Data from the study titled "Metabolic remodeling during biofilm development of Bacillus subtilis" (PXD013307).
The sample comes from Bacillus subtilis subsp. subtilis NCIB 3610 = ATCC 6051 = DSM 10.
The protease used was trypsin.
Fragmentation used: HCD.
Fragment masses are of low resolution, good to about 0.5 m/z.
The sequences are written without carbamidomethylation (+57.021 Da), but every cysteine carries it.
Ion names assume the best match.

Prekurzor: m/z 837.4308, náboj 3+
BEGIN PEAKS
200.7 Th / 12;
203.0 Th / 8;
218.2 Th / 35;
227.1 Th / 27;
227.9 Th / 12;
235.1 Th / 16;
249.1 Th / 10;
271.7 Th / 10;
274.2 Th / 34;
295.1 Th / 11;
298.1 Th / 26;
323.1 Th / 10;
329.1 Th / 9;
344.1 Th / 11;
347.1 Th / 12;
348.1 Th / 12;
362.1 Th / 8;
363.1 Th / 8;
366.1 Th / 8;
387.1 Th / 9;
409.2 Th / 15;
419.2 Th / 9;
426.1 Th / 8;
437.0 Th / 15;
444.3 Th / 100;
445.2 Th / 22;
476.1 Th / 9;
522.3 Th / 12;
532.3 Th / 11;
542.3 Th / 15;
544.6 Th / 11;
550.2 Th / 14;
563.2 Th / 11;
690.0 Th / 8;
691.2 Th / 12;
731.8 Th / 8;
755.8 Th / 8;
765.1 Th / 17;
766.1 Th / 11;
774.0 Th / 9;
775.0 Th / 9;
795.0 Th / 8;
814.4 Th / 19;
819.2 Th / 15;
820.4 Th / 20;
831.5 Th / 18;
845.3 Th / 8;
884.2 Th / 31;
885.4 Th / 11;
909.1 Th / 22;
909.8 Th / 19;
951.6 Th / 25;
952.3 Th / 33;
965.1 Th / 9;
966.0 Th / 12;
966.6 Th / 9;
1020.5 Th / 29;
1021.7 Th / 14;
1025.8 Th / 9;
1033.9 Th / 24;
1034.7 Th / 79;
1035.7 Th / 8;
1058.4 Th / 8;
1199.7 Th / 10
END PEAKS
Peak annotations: 218.2 -> y2; 347.1 -> y3; 444.3 -> y4; 814.4 -> y14++; 542.3 -> b5; 271.7 -> b5++; 884.2 -> b8; 1199.7 -> b11; 845.3 -> b15++; 909.1 -> b16++; 966.0 -> b17++; 690.0 -> b18+++; 329.1 -> y3-H2O; 426.1 -> y4-H2O; 563.2 -> y5-H2O; 755.8 -> y20-H2O+++; 831.5 -> prec-H2O+++; 445.2 -> y4 isotope; 885.4 -> b8 isotope
Top hit: RAGQEVQDISDRYGLQIHPEAK, probability 0.90
Formula: C107H172N34O36; Error: +1.3 ppm; Intensity explained: 35%; Stretches of unproven order: R1-E5, V6-D8, I9-D11, R12-L15, A21-K22